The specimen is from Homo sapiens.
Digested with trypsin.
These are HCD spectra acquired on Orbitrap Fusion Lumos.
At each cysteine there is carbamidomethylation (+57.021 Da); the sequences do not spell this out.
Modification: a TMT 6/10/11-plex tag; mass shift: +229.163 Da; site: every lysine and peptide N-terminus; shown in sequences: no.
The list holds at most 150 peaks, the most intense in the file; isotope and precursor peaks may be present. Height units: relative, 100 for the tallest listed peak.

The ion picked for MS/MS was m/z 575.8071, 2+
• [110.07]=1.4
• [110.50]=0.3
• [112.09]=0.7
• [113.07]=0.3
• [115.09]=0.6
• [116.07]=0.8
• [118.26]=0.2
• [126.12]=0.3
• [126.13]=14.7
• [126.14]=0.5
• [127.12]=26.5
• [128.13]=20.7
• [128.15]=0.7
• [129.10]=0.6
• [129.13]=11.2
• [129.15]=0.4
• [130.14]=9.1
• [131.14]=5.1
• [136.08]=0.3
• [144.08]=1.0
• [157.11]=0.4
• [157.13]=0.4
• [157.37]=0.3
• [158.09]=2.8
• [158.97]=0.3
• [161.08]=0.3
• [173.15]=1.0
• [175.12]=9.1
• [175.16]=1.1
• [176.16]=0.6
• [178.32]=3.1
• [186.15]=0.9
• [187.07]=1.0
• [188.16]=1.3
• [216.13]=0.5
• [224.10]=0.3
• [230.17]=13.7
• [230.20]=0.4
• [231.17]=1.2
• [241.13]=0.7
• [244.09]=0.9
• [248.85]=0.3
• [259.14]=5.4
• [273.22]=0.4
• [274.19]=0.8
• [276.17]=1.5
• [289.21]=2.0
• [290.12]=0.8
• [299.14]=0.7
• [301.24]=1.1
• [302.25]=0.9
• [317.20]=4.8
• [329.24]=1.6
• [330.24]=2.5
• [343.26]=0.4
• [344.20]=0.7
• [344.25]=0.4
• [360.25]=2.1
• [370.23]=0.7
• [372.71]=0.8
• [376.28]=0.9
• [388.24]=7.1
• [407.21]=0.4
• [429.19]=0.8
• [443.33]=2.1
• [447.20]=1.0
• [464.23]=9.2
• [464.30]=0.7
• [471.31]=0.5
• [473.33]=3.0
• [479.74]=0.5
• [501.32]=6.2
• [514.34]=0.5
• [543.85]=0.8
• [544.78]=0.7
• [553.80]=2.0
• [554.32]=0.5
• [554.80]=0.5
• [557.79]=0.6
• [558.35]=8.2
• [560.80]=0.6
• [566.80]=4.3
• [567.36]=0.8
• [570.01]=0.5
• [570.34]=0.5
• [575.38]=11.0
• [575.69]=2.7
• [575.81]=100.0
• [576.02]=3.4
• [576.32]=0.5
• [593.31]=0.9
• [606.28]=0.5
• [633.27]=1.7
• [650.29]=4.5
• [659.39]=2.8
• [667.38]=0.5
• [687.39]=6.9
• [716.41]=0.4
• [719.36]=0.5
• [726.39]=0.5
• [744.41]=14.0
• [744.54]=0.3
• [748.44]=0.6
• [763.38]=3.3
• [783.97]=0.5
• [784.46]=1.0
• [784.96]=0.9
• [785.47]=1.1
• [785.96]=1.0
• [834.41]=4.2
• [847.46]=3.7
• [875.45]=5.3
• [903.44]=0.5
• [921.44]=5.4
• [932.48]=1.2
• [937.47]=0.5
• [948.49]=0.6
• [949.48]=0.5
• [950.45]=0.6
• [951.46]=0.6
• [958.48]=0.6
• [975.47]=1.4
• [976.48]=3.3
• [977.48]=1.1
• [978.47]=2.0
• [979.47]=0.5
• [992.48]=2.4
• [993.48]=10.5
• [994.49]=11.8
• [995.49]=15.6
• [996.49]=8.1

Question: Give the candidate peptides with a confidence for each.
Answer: SAIGEGMTR, probability 0.99

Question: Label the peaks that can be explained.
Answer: imm R-NH3 112.09, tag reporter 126.12, tag reporter 126.13, tag reporter 127.12, tag reporter 128.13, tag reporter 129.13, tag reporter 130.14, tag reporter 131.14, y1-H2O 157.11, y1-NH3 158.09, y1 175.12, int(GE) 187.07, y4-NH3^2 224.10, tag ion 230.17, tag ion isotope 231.17, int(GEG) 244.09, y2-NH3 259.14, y2 276.17, a1 289.21, int(GMT) 290.12, b1 317.20, a2 360.25, b2-H2O 370.23, b2 388.24, y3 407.21, y4-NH3 447.20, y4 464.23, a3 473.33, b3 501.32, b4 558.35, parent-H2O^2 566.80, parent^2 575.81, parent^2 isotope 576.32, y6-NH3 633.27, y6 650.29, a5 659.39, b5 687.39, a6 716.41, b6-H2O 726.39, b6 744.41, y7 763.38, y8 834.41, a7 847.46, b7 875.45, b8-H2O 958.48

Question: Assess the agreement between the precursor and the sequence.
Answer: The theoretical value, m/z 575.8080, yields a relative error of -1.6 ppm.